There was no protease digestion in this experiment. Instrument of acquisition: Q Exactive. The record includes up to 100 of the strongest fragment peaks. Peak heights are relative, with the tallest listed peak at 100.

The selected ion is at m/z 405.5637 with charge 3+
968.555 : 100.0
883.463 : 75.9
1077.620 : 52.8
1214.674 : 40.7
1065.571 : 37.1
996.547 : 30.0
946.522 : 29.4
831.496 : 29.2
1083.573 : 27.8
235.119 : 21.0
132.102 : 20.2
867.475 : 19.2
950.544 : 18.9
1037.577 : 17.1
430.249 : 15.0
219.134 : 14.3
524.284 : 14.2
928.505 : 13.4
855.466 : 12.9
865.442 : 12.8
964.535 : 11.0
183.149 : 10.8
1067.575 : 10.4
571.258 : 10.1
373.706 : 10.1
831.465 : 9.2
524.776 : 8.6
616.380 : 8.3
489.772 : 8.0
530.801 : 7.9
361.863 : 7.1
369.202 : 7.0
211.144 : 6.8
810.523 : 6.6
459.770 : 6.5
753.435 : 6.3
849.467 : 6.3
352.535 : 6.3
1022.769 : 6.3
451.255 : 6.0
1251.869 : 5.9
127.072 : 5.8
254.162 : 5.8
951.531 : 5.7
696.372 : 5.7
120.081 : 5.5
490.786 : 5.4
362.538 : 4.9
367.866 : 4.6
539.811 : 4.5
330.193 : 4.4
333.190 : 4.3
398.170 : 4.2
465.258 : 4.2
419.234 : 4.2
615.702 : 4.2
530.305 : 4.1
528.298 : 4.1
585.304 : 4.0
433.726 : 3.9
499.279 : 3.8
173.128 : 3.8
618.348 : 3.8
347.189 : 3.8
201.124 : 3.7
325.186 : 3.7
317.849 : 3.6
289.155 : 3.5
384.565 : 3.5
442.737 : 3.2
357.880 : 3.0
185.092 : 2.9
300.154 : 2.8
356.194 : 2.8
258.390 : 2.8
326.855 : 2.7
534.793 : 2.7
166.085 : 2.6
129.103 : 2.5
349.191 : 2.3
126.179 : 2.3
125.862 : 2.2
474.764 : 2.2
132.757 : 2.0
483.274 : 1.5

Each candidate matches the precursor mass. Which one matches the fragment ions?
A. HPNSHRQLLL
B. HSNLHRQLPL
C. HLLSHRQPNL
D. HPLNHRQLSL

D fits best. Match counts for b and y ions: 5 for A, 3 for B, 4 for C and 12 for D.

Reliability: almost certain
Annotated peaks: 132.102 y1, 219.134 y2, 616.380 y5, 753.435 y6, 867.475 y7, 490.786 y8^2, 1077.620 y9, 235.119 b2, 300.154 b5^2, 883.463 b7, 996.547 b8, 1083.573 b9, 201.124 y2-H2O, 849.467 y7-H2O, 530.305 y9-H2O^2, 530.801 y9-NH3^2, 330.193 b3-H2O, 369.202 b6-H2O^2, 865.442 b7-H2O, 433.726 b7-NH3^2, 489.772 b8-H2O^2, 1065.571 b9-H2O, 855.466 a7, 968.555 a8, 1214.674 prec, 183.149 int PL-CO, 211.144 int PL, 325.186 int PLN, 618.348 int PLNHR